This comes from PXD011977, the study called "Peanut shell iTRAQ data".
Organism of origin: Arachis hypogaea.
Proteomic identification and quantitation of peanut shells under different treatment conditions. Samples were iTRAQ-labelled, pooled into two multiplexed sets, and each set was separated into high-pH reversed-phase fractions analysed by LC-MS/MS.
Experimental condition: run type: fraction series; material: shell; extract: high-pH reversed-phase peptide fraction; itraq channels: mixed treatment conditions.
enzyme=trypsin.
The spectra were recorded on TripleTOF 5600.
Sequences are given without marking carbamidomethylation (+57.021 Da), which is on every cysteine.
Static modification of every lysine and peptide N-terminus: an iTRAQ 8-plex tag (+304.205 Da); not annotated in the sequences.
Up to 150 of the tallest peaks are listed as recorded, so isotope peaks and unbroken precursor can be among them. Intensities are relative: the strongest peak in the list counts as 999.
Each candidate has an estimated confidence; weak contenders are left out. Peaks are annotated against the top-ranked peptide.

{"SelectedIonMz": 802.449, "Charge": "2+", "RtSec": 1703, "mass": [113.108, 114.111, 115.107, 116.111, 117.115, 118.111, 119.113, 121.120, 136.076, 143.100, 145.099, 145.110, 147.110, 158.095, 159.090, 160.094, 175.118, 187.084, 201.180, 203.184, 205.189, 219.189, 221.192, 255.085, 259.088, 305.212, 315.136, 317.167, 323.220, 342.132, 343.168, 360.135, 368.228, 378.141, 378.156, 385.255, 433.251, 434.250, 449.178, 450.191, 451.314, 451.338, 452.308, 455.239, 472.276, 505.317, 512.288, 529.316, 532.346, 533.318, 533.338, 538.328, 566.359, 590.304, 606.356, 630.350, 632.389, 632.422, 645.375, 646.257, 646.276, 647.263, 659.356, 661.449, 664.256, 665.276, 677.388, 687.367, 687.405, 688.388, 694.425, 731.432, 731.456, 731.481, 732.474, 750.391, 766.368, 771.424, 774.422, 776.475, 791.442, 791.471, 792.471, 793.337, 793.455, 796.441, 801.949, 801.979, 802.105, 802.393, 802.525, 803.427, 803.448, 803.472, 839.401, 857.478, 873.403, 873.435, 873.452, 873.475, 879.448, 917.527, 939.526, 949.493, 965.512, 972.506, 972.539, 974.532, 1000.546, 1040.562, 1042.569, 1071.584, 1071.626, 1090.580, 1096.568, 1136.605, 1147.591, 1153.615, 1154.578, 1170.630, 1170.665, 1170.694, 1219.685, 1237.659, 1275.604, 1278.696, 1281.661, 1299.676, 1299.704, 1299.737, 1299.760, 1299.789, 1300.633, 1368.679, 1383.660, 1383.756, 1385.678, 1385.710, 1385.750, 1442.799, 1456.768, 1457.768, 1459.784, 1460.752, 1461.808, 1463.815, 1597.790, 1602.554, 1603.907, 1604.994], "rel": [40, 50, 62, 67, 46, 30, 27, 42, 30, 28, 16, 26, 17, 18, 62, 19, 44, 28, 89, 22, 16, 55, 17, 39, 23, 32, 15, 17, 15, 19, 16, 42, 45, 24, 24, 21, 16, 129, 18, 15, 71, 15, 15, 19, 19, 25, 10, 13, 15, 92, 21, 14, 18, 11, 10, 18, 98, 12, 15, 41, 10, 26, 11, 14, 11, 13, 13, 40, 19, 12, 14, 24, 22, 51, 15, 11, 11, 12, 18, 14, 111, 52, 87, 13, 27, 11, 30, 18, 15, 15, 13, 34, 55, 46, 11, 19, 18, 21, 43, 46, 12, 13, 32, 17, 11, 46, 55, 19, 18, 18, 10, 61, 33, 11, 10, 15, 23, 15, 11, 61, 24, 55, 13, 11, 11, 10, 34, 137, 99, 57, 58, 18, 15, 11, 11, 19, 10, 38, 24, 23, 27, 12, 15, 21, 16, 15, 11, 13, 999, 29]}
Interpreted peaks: 175.118 = y1, 385.255 = y3, 472.276 = y4, 529.316 = y5, 630.350 = y6, 687.367 = y7, 873.452 = y8, 972.539 = y9, 1071.584 = y10, 1170.665 = y11, 434.250 = b1, 533.318 = b2, 632.389 = b3, 731.456 = b4, 917.527 = b5, 158.095 = y1-NH3, 368.228 = y3-NH3, 512.288 = y5-NH3, 1153.615 = y11-NH3, 505.317 = a2, 793.455 = p-H2O 2+, 1603.907 = p, 159.090 = W immonium, 305.212 = tag ion, 113.108 = reporter ion, 114.111 = reporter ion, 115.107 = reporter ion, 116.111 = reporter ion, 117.115 = reporter ion, 118.111 = reporter ion, 119.113 = reporter ion, 121.120 = reporter ion, 160.094 = W immonium isotope
Sequence: EVVVWGTGSPLR
P(correct): 99%
Elemental formula: C66[13C]7H118N19[15N]O20 | Share of listed intensity explained: 44% | Neutral mass: 1602.883 Da